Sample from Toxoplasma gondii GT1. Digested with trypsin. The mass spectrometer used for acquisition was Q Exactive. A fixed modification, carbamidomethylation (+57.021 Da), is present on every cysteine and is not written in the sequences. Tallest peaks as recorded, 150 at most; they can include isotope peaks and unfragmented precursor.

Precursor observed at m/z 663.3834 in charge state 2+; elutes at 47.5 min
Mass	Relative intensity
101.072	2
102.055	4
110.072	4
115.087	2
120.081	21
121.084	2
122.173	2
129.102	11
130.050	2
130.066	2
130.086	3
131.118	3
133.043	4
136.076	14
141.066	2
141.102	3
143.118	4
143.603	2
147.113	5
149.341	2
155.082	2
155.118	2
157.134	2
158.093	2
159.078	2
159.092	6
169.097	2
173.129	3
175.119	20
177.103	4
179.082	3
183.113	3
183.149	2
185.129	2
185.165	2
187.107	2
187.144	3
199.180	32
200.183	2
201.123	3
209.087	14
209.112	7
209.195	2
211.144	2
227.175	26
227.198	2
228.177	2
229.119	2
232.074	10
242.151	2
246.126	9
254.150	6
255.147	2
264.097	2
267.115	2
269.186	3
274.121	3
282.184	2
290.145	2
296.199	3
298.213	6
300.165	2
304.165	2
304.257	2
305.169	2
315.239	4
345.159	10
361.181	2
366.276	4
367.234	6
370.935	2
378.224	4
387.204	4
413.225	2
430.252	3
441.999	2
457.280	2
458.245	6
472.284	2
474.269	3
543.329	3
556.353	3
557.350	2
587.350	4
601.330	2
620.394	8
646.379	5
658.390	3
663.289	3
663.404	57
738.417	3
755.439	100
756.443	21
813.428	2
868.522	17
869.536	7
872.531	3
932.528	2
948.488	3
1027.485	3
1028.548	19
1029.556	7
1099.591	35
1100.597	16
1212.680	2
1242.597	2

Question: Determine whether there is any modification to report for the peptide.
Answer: No modifications to list.

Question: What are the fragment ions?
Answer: y1 +R = 175.119 | y2 +D = 290.145 | y3 +A = 361.181 | y4 +L = 474.269 | y5 +L = 587.350 | y6 +A = 658.390 | y7 +P = 755.439 | y7 2+ = 378.224 | y8 +L = 868.522 | y9 +C = 1028.548 | y10 +A = 1099.591 | y11 +L = 1212.680 | b2 +LL = 227.175 | b3 +A = 298.213 | b4 +C = 458.245 | y1-NH3 = 158.093 | y7-NH3 = 738.417 | a2 = 199.180 | internal-PA-CO = 141.102 | internal-LA-CO = 157.134 | internal-PA = 169.097 | internal-LP-CO = 183.149 | internal-LA = 185.129 | internal-LP = 211.144 | internal-AC = 232.074 | internal-CL-CO = 246.126 | internal-CL = 274.121 | internal-LAC = 345.159 | imm. C(cam) = 133.043 | a2 iso1 = 200.183 | b2 iso1 = 228.177 | y7 iso1 = 756.443 | y9 iso1 = 1029.556 | y10 iso1 = 1100.597

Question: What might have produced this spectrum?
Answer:
#1 LLACLPALLADR, 0.99

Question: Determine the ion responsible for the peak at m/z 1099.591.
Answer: m/z 1099.591 is identified as y10, representing the last 10 residues (ACLPALLADR), charge 1+.

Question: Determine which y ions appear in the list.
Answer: y1, y2, y3, y4, y5, y6, y7, y8, y9, y10 and y11.

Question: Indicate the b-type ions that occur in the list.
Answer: b2, b3 and b4.